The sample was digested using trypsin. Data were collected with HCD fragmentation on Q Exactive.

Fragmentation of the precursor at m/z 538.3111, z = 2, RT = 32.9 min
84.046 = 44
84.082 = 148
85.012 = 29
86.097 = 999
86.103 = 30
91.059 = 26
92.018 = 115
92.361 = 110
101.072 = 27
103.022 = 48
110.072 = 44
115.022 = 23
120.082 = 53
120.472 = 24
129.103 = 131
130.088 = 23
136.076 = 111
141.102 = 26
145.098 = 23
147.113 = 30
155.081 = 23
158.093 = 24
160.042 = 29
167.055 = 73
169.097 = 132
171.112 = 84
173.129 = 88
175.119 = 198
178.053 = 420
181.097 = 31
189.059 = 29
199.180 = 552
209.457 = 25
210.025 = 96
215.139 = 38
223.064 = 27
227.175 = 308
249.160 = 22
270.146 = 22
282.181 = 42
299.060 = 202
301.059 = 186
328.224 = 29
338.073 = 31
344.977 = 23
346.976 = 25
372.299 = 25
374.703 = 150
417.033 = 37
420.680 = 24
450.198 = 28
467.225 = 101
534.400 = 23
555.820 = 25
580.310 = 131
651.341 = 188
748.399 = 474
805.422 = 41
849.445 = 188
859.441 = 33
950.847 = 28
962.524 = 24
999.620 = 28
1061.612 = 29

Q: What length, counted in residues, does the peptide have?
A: A total of 9 residues.

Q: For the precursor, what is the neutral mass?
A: The neutral mass is 1074.608 Da, from (m/z − 1.00728) × 2.

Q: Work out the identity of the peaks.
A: 84.046 -> imm(E-H2O) | 86.097 -> imm(L/I) | 136.076 -> imm(Y) | 141.102 -> int(PA-CO) | 158.093 -> y1-NH3 | 169.097 -> int(PA) | 175.119 -> y1 | 199.180 -> a2 | 215.139 -> int(LT) | 227.175 -> b2 | 270.146 -> int(TPA) | 282.181 -> int(PAI) | 328.224 -> b3 | 374.703 -> y6 2+ | 450.198 -> y3-NH3 | 467.225 -> y3 | 580.310 -> y4 | 651.341 -> y5 | 748.399 -> y6 | 849.445 -> y7 | 962.524 -> y8

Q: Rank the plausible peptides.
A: ILTPAIYER (confidence 0.99)